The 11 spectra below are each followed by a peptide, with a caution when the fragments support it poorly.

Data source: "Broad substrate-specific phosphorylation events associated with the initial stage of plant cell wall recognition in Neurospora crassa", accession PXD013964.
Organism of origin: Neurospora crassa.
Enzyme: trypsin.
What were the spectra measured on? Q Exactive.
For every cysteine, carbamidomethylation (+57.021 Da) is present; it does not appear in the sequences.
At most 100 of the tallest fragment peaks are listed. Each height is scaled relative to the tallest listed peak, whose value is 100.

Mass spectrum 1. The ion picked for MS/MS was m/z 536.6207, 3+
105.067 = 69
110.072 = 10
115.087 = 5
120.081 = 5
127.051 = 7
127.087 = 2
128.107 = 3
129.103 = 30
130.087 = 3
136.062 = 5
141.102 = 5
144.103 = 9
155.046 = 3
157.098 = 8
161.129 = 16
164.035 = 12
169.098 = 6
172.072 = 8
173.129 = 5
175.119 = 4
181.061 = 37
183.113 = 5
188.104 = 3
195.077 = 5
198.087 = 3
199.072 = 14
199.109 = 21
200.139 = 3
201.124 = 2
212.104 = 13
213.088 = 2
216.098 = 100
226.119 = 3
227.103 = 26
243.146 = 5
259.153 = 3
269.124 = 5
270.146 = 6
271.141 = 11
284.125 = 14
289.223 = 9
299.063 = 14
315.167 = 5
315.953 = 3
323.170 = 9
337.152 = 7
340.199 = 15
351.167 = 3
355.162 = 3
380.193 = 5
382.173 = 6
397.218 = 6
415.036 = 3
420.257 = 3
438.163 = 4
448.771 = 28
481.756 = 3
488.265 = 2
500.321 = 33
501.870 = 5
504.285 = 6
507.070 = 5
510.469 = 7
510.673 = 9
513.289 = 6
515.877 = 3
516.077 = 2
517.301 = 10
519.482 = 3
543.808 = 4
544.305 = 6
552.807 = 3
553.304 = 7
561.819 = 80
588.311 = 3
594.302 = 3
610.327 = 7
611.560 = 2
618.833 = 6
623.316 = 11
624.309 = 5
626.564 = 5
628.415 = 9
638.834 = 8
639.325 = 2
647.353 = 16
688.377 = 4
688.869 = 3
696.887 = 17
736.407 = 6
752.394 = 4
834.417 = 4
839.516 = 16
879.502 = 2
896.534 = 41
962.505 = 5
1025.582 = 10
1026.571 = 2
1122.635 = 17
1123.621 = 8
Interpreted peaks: y2 289.223, y4 500.321, y5 628.415, y7 839.516, y7^2 420.257, y8 896.534, y8^2 448.771, y9 1025.582, y9^2 513.289, y10 1122.635, y10^2 561.819, y11^2 618.833, y12^2 647.353, y13^2 696.887, b2 216.098, b3 315.167, y1-H2O 129.103, y1-NH3 130.087, y8-NH3 879.502, y9-H2O^2 504.285, y10-H2O^2 552.807, y10-NH3^2 553.304, y11-NH3^2 610.327, y12-NH3^2 638.834, y13-NH3^2 688.377, y14-NH3^2 752.394, b2-H2O 198.087, b2-NH3 199.072, b4-NH3 355.162, b12-H2O^2 594.302, a2 188.104, internal VG 157.098, internal GN 172.072, internal PE-CO 199.109, internal NP 212.104, internal PE 227.103, internal NK 243.146, internal GNP 269.124, internal VGN 271.141, internal PEG 284.125, internal PNK 340.199, internal GPNK 397.218, internal PEGPNK 623.316
Ranking: {"SQVGNPEGPNKPNK(me)K": "75%", "SQVGNPEGPNKPNKK(me)": "15%"}
Protein: Fructose-bisphosphate aldolase (fba, P53444)

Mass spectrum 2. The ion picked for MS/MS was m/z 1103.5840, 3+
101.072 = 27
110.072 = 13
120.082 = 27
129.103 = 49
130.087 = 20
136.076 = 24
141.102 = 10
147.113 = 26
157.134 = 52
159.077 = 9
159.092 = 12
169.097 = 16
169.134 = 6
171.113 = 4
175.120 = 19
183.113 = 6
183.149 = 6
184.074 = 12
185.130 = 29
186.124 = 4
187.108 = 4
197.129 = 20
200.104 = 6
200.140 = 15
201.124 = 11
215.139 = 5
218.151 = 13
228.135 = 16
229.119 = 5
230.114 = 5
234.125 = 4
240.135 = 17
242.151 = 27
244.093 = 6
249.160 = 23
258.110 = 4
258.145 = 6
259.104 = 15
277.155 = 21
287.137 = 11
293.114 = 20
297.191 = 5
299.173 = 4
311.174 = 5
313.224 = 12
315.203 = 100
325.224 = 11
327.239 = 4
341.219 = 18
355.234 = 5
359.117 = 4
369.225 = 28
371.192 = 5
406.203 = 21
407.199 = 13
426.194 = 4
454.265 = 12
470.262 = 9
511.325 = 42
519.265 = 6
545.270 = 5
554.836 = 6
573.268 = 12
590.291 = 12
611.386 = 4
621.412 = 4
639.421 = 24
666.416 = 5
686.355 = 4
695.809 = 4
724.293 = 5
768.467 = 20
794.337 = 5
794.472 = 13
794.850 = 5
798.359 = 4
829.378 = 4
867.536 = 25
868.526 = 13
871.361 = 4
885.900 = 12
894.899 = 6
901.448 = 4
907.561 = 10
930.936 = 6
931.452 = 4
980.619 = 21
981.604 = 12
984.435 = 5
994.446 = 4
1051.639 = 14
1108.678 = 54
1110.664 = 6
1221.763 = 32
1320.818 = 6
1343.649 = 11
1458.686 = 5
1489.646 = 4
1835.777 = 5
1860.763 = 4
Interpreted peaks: y1 147.113, y2 218.151, y3 315.203, y5 511.325, y6 639.421, y7 768.467, y8 867.536, y9 980.619, y10 1051.639, y11 1108.678, y11^2 554.836, y12 1221.763, y12^2 611.386, y13 1320.818, b2 185.130, b6 590.291, b12 1343.649, b13 1458.686, b16^2 894.899, b18^2 994.446, y1-H2O 129.103, y1-NH3 130.087, y2-H2O 200.140, y2-NH3 201.124, y3-H2O 297.191, b4-H2O 311.174, b5-NH3 426.194, b6-NH3 573.268, b7-NH3 686.355, b16-H2O^2 885.900, a2 157.134, internal PA-CO 141.102, internal SA 159.077, internal PA 169.097, internal PV-CO 169.134, internal LG 171.113, internal PV 197.129, internal AQ 200.104, internal QV 228.135, internal VE 229.119, internal EK-H2O 240.135, internal LGA 242.151, internal DQ 244.093, internal EK 258.145, internal SGN 259.104, internal QSA 287.137, internal AQV 299.173, internal KPV 325.224, internal QVL 341.219, internal LGAL 355.234, internal VEKP 454.265, imm(Q) 101.072, imm(H) 110.072, imm(F) 120.082
Ranking: {"AISGNFLFNHLEDDQSAQVLGALVEKPVPAK at M+1": "95%"}
Calculated mass: 3306.7248 Da | Backbone bonds with an ion: 17 of 30 | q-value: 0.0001 | Protein: cAMP-dependent protein kinase regulatory subunit (mcb, Q01386) | Order not shown by the fragments: A1-I2, S3-F6, L7-E12, D14-S16, A17-Q18, P27-V28

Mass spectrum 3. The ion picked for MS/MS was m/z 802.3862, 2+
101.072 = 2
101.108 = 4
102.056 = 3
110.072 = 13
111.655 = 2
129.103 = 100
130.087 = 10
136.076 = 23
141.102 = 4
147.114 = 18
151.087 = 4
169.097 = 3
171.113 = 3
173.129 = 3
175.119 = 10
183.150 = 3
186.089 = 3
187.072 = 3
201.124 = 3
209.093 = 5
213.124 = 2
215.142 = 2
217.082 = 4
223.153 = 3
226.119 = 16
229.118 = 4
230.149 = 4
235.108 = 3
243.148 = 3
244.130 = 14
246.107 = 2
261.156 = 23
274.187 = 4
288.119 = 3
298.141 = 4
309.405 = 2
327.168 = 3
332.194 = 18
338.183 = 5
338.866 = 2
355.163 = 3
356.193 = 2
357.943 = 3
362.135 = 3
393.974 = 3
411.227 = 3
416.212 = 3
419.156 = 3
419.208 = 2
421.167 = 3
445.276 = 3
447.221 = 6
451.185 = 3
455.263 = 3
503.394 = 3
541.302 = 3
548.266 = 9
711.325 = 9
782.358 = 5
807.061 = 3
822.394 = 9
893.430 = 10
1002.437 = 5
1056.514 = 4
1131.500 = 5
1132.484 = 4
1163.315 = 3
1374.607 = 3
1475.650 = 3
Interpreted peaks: none made
Ranking: no reliable match

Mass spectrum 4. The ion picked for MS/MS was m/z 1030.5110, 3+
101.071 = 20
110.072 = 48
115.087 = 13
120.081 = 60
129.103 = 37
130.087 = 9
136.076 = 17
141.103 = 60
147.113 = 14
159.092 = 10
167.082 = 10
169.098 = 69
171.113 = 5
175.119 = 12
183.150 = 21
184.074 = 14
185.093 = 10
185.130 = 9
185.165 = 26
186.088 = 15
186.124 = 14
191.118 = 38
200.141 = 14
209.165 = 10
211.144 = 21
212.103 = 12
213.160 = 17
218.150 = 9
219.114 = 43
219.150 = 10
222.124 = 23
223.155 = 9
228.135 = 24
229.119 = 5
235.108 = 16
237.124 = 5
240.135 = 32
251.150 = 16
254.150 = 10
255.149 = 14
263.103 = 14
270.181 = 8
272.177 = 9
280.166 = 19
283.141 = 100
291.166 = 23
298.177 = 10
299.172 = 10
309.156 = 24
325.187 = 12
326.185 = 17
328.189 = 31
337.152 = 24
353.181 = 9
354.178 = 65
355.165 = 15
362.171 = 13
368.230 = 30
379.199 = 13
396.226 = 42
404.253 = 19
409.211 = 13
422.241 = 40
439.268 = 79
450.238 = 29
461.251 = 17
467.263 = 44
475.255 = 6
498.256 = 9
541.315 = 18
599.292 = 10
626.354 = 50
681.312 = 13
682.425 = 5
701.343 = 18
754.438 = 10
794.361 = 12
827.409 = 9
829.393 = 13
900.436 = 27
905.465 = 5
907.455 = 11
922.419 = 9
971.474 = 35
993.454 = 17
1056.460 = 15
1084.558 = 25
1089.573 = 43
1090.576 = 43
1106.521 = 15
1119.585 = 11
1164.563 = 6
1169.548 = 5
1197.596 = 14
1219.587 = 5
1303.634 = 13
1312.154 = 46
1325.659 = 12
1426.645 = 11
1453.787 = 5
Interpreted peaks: y1 147.113, y3 291.166, y4 404.253, y5 541.315, y6 701.343, y7 829.393, y8 900.436, y9 971.474, y10 1084.558, y24^2 1312.154, b2 169.098, b3 240.135, b4 354.178, b5 467.263, y1-H2O 129.103, y1-NH3 130.087, y24-NH3^2 1303.634, b3-H2O 222.124, b4-NH3 337.152, b5-NH3 450.238, a2 141.103, a4 326.185, a5 439.268, internal LPS-H2O 280.166, internal PAN 283.141, internal LPS 298.177, internal ANL 299.172, internal NLP 325.187, internal PANL 396.226, imm(Q) 101.071, imm(H) 110.072, imm(F) 120.081
Ranking: {"APANLPSIFNATSTDIEQLLAAQCHIGSK with a sodium ion in place of a proton (+21.982 Da); the site is not settled": "40%", "none of these": "60%"}

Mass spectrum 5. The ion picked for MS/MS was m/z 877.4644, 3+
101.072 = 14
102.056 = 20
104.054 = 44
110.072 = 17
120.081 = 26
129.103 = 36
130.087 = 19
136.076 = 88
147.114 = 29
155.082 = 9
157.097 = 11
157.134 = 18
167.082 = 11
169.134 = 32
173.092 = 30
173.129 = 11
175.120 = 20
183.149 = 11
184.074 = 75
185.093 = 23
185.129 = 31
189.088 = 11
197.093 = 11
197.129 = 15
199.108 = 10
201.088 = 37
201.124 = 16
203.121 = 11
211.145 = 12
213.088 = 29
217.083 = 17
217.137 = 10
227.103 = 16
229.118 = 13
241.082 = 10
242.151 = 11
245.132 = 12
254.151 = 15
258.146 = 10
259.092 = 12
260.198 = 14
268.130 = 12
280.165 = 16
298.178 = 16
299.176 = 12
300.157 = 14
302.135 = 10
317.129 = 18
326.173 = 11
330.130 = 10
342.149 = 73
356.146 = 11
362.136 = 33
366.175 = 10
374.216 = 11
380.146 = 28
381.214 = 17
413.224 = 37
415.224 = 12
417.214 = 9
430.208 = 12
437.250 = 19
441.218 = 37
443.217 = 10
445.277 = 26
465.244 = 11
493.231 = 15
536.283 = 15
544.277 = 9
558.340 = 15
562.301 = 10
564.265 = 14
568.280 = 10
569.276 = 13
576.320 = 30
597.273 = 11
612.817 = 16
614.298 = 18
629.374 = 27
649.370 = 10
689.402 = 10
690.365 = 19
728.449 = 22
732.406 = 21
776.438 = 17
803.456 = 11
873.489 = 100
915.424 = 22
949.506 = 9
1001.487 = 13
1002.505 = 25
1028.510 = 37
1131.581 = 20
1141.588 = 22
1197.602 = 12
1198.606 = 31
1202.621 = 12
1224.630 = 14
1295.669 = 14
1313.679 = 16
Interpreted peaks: y1 147.114, y2 260.198, y4 445.277, y5 576.320, y6 689.402, y7 776.438, y8 873.489, y8^2 437.250, y10 1131.581, y11 1202.621, b2 217.083, b3 380.146, b4 493.231, b5 564.265, b8 915.424, b9 1028.510, b10 1141.588, b12 1313.679, y1-H2O 129.103, y1-NH3 130.087, b3-H2O 362.136, b10-H2O^2 562.301, b11-H2O 1224.630, b11-H2O^2 612.817, b12-H2O 1295.669, a2 189.088, internal PSI-H2O 280.165, internal PSI 298.178, internal MNA 317.129, internal AEE 330.130, internal EEP 356.146, internal LAEE 443.217, internal VDHL 465.244, internal PSIMNA 614.298, imm(E) 102.056, imm(M) 104.054, imm(H) 110.072, imm(Y) 136.076
Ranking: {"DTYIAVDHLITALAEEPSIMNALK at M+2": "99%"}
Calculated mass: 2627.3517 Da | Backbone bonds with an ion: 17 of 23 | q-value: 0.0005 | Protein: Heat shock protein hsp98 (hsp98, P31540) | Order not shown by the fragments: D1-T2, V6-H8, T11-A12, N21-A22

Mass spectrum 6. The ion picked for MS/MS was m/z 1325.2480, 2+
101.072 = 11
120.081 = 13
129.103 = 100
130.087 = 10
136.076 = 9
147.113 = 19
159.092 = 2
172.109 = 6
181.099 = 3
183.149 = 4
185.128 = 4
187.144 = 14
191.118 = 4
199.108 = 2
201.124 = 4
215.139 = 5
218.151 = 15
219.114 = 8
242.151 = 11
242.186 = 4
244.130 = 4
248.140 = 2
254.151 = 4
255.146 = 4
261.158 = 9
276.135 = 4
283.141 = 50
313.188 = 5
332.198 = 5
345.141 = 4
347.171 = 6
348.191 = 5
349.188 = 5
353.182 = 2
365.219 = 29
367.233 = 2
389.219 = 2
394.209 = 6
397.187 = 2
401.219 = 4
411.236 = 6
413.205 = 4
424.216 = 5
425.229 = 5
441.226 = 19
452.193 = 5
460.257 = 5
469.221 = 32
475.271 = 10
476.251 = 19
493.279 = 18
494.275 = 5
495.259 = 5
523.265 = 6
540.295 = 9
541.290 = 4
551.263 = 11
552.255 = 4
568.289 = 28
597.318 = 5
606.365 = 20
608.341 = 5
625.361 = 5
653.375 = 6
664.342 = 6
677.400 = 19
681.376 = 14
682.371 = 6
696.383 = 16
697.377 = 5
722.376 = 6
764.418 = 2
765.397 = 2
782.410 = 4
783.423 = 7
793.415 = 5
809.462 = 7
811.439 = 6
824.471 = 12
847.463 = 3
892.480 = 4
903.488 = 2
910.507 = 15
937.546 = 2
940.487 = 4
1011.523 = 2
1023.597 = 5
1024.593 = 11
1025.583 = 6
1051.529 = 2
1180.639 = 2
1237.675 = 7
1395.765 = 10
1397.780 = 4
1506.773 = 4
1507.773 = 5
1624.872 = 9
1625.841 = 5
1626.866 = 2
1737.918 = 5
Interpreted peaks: y1 147.113, y2 218.151, y3 365.219, y4 493.279, y5 606.365, y6 677.400, y7 824.471, y8 937.546, y9 1024.593, y12 1237.675, y14 1395.765, y16 1624.872, b2 215.139, b6 625.361, b7 811.439, b8 910.507, b9 1023.597, y1-H2O 129.103, y1-NH3 130.087, y2-NH3 201.124, y3-NH3 348.191, y4-NH3 476.251, y15-NH3 1506.773, b6-NH3 608.341, b13-NH3^2 697.377, b15-NH3 1507.773, b17-NH3^2 847.463, b18-H2O^2 903.488, a2 187.144, internal GVS 244.130, internal PGQ 283.141, internal ALQ 313.188, internal LFA 332.198, internal QFA 347.171, internal LQF 389.219, internal KPGQ 411.236, internal FALQ 460.257, internal PGQW 469.221, internal PGQWV 568.289, internal PGQWVL 681.376, imm(Q) 101.072, imm(F) 120.081, imm(W) 159.092
Ranking: {"TLKPGQWVLTQGTGGVSLFALQFAK at M+2": "75%", "TLKPGQWVLTQ(deam)GTGGVSLFALQFAK at M+1": "20%"}
Protein: Zinc-containing alcohol dehydrogenase (mig-6, Q7S0R4)

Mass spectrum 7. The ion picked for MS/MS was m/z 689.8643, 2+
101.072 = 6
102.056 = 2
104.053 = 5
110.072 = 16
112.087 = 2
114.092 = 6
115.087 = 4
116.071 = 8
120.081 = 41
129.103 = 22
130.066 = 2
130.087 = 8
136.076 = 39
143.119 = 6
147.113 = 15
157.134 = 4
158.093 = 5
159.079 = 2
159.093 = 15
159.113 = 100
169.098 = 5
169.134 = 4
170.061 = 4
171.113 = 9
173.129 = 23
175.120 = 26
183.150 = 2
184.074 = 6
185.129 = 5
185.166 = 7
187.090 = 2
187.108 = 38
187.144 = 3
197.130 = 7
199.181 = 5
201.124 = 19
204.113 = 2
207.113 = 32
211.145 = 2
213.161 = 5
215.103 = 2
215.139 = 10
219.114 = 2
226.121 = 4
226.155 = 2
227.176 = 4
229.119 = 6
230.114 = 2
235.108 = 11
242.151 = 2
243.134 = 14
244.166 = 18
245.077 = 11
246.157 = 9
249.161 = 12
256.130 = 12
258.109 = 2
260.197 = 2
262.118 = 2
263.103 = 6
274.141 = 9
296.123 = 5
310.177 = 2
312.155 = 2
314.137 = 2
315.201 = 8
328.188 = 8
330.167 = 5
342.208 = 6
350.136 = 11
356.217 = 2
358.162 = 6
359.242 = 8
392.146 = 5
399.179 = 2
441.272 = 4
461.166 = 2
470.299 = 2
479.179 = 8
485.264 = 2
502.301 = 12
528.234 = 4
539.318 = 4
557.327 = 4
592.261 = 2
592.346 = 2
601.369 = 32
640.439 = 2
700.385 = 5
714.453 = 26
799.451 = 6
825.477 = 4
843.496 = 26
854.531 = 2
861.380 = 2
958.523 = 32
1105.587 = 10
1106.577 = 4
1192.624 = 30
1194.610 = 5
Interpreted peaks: y1 175.120, y2 246.157, y3 359.242, y4 502.301, y5 601.369, y6 714.453, y7 843.496, y8 958.523, y9 1105.587, y10 1192.624, b2 187.108, b3 274.141, y1-NH3 158.093, b2-H2O 169.098, b3-H2O 256.130, a2 159.113, internal IA-CO 157.134, internal IA 185.129, internal IV-CO 185.166, internal SF-CO 207.113, internal IV 213.161, internal EI-CO 215.139, internal SF 235.108, internal EI 243.134, internal DE 245.077, internal FD 263.103, internal E(me)IA-H2O 310.177, internal E(me)IA 328.188, internal SFD 350.136, internal IVE(me) 356.217, internal DEI 358.162, internal FDE 392.146, internal SFDE 479.179, internal EIVE(me) 485.264, imm(E) 102.056, imm(R-NH3) 112.087, imm(F) 120.081
Ranking: {"SVSFDEIVE(me)IAR": "90%"}
Calculated mass: 1377.7140 Da | Backbone bonds with an ion: 10 of 11 | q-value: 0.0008 | Protein: Large ribosomal subunit protein uL11 (rpl-12, Q9C285) | Order not shown by the fragments: S1-V2

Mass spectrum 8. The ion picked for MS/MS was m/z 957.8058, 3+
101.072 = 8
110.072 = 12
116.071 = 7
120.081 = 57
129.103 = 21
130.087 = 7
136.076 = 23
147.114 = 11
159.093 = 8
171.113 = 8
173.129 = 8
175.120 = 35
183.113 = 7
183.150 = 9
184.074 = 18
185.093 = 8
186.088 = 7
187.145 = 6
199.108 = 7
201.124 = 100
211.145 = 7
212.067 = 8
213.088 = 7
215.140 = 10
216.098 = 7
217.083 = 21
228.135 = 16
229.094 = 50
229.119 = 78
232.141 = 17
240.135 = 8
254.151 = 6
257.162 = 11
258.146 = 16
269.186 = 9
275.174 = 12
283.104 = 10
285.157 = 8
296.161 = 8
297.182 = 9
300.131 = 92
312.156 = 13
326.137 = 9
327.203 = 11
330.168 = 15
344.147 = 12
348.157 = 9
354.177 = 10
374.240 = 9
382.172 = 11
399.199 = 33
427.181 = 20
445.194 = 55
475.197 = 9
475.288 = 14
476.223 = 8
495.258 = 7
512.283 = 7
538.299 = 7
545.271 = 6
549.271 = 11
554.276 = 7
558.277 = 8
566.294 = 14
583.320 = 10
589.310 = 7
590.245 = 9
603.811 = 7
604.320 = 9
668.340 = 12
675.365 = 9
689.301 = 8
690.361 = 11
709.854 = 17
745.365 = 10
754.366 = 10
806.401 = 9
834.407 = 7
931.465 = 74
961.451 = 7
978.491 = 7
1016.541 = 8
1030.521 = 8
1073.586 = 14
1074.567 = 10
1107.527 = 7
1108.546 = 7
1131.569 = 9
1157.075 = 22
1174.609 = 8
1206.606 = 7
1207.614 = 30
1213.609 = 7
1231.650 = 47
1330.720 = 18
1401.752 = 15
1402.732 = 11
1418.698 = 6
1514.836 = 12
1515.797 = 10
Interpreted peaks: y1 147.114, y2 275.174, y3 374.240, y4 475.288, y5 604.320, y6 675.365, y7 806.401, y9 978.491, y10 1107.527, y10^2 554.276, y11 1206.606, y11^2 603.811, y12^2 668.340, y20^2 1108.546, y21^2 1157.075, y22^2 1213.609, b2 229.119, b3 330.168, b4 445.194, b5 558.277, y1-H2O 129.103, y1-NH3 130.087, y2-H2O 257.162, y2-NH3 258.146, y9-NH3 961.451, y10-H2O^2 545.271, b3-H2O 312.156, b4-H2O 427.181, a2 201.124, internal PPT 296.161, imm(Q) 101.072, imm(H) 110.072, imm(F) 120.081, y11 isotope 1207.614
Ranking: {"DITDLPPTPITHFSEVETAMAETVQK at M+1": "99%"}
Calculated mass: 2869.4055 Da | Backbone bonds with an ion: 16 of 25 | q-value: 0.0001 | Protein: Short/branched chain specific acyl-CoA dehydrogenase, mitochondrial (NCU06543, Q7S9I3) | Order not shown by the fragments: D1-I2, P7-S14, T18-A19

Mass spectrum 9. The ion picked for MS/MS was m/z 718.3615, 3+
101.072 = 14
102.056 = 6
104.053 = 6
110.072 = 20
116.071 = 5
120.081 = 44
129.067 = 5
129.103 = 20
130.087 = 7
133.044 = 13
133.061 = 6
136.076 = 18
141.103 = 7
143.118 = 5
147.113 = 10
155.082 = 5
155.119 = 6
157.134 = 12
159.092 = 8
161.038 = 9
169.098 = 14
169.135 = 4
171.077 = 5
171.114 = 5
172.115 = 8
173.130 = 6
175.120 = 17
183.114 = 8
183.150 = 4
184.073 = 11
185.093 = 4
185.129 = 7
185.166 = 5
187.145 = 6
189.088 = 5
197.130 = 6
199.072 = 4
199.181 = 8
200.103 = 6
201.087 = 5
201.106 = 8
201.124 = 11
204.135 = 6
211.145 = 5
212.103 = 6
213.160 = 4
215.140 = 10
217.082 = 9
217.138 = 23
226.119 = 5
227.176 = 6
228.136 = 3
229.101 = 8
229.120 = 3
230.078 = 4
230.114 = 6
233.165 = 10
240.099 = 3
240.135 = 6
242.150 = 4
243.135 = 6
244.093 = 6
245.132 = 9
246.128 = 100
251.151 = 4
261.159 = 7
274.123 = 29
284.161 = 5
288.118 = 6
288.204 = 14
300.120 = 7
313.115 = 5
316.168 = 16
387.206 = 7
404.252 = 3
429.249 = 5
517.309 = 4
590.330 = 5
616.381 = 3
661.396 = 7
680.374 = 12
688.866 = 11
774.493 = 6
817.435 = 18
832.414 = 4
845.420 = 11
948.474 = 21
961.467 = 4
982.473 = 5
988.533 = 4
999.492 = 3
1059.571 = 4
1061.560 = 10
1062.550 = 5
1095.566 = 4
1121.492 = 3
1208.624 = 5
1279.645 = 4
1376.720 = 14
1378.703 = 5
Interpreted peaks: y1 175.120, y2 288.204, y4 517.309, y5 680.374, y6 817.435, y7 948.474, y8 1061.560, y9 1208.624, y11 1376.720, y11^2 688.866, y14^2 832.414, b2 274.123, b3 387.206, a1 133.044, a2 246.128, internal AP-CO 141.103, internal AP 169.098, internal TS-H2O 171.077, internal LT-CO 187.145, internal TS 189.088, internal LT-H2O 197.130, internal SE-H2O 199.072, internal IL-CO 199.181, internal EA 201.087, internal QT-H2O 212.103, internal LT 215.140, internal SE 217.082, internal IM-CO 217.138, internal IL 227.176, internal QT 230.114, internal FI-CO 233.165, internal APA 240.135, internal IM 245.132, internal FI 261.159, internal SEA 288.118, internal PAF 316.168, internal PAFI 429.249, imm(Q) 101.072, imm(E) 102.056, imm(M) 104.053, imm(H) 110.072, imm(F) 120.081, imm(Y) 136.076
Ranking: {"CILTSEAPAFIMHYQTIR at M+2": "99%"}
Calculated mass: 2150.0653 Da | Backbone bonds with an ion: 12 of 17 | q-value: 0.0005 | Protein: ARM repeat-containing protein (NCU16656, U9WGN9) | Order not shown by the fragments: C1-I2, S5-A7, P8-A9, Q15-T16

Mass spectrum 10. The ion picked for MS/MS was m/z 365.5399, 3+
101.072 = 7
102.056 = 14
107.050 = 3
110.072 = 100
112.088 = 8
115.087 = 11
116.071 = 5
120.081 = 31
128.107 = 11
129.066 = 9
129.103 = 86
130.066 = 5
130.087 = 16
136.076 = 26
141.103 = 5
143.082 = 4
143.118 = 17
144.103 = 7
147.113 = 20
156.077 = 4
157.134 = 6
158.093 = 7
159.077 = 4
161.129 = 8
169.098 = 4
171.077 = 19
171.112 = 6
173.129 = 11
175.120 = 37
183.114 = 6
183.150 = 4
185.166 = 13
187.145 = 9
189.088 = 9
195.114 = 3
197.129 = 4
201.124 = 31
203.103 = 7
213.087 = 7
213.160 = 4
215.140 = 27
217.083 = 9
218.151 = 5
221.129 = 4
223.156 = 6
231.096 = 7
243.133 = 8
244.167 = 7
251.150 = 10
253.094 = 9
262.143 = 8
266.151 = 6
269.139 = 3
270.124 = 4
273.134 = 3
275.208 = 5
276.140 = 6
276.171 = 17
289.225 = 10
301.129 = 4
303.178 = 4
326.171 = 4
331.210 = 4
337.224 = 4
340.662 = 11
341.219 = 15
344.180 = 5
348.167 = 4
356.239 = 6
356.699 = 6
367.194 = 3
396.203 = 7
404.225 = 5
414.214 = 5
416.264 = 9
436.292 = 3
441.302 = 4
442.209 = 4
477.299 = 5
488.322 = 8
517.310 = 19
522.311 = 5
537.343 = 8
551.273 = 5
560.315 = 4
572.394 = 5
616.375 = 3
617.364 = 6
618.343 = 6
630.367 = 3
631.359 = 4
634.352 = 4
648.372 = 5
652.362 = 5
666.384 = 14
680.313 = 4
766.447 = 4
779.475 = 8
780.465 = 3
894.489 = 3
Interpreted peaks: y1 147.113, y2 289.225, y3 436.292, y4 537.343, y5 666.384, y6 779.475, y7 894.489, b2 201.124, y1-H2O 129.103, y1-NH3 130.087, y5-H2O 648.372, b2-H2O 183.114, a2 173.129, imm(E) 102.056, imm(F) 120.081
Ranking: {"VTDIETFK(me)K": "85%", "none of these": "15%"}
Calculated mass: 1093.6019 Da | Backbone bonds with an ion: 7 of 8 | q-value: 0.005 | Protein: Elongation factor Tu (NCU03737, Q1K7X3) | Order not shown by the fragments: V1-T2

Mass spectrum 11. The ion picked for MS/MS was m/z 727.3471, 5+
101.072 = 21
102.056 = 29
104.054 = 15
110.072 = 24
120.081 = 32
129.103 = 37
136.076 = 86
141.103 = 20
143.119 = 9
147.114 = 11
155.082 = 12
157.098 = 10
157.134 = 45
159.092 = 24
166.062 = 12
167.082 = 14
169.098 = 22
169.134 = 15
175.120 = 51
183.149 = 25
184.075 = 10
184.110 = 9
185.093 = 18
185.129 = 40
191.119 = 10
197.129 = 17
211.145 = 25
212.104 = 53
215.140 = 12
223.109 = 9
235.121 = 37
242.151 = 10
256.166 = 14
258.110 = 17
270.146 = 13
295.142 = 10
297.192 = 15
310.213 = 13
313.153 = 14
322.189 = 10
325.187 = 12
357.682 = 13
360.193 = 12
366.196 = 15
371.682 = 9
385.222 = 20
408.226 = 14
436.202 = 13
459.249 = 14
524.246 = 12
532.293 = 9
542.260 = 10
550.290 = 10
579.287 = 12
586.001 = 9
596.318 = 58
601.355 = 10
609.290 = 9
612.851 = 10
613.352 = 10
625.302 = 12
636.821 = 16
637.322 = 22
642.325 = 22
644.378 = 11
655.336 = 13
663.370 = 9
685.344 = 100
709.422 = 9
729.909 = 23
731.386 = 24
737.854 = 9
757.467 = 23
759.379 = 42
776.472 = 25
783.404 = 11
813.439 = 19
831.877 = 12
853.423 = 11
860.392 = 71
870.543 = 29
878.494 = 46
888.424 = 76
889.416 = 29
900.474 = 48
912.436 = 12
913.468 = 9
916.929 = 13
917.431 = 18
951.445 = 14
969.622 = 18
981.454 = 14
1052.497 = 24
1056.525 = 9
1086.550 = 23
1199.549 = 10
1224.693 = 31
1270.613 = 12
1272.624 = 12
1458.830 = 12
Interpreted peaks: y1 175.120, y2 322.189, y3 459.249, y5 685.344, y6 813.439, y7 900.474, y8 1086.550, y9 1272.624, y9^2 636.821, y11^2 737.854, y13^2 831.877, y14^2 860.392, y15^2 916.929, y16^2 981.454, b3 385.222, b5 596.318, b6 759.379, b7 888.424, b9 1056.525, b10^2 579.287, b3-H2O^2 184.110, b6-NH3^2 371.682, b7-NH3^2 436.202, a6 731.386, internal PA-CO 141.103, internal PA 169.098, internal PN 212.104, internal LQ 242.151, internal QE 258.110, internal PAT 270.146, imm(Q) 101.072, imm(E) 102.056, imm(M) 104.054, imm(H) 110.072, imm(F) 120.081, imm(Y) 136.076, imm(W) 159.092, y9^2 isotope 637.322, y15^2 isotope 917.431
Ranking: {"IRDPNYEPATSGAGLQEIGGMSDWWSKPEHFR at M+1": "95%"}
Calculated mass: 3630.6950 Da | Backbone bonds with an ion: 19 of 31 | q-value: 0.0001 | Protein: Large ribosomal subunit protein mL50 (mrpl13, Q7S711) | Order not shown by the fragments: I1-D3, P4-N5, P8-A9, S11-Q16, G20-M21, S22-D23, P28-E29